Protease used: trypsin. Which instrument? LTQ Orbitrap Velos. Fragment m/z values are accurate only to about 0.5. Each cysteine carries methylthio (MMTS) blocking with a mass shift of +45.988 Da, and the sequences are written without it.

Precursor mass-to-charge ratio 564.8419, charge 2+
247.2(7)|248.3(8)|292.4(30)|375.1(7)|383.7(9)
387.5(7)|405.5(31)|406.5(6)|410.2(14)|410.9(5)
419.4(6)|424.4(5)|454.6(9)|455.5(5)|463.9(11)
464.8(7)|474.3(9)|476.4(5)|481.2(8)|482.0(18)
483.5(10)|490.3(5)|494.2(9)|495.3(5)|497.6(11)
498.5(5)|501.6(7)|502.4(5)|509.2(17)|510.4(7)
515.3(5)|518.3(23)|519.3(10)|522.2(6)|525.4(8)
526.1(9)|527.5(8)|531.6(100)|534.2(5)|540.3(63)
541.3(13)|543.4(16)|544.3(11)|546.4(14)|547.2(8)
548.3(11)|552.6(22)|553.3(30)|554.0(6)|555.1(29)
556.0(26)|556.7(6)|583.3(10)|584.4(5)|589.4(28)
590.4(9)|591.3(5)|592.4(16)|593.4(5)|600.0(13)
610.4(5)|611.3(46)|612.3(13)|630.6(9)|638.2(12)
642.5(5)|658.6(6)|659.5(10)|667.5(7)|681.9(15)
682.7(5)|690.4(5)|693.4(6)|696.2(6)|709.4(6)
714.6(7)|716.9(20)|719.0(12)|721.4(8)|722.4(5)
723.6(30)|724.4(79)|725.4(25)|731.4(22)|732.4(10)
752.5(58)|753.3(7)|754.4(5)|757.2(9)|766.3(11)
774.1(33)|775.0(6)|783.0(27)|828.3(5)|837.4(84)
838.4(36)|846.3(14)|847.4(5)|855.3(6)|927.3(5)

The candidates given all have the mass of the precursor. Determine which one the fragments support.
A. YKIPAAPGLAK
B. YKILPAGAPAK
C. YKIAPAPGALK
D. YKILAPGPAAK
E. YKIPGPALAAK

D, YKILAPGPAAK. Matched b and y ions per candidate: 8 for A, 8 for B, 8 for C, 10 for D and 7 for E.

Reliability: very high
Labelled peaks:
| m/z | ion |
|---|---|
| 540.3 | y6 |
| 611.3 | y7 |
| 724.4 | y8 |
| 837.4 | y9 |
| 518.3 | b4 |
| 589.4 | b5 |
| 490.3 | a4 |
| 519.3 | b4+i |
| 541.3 | y6+i |
| 590.4 | b5+i |
| 612.3 | y7+i |
| 838.4 | y9+i |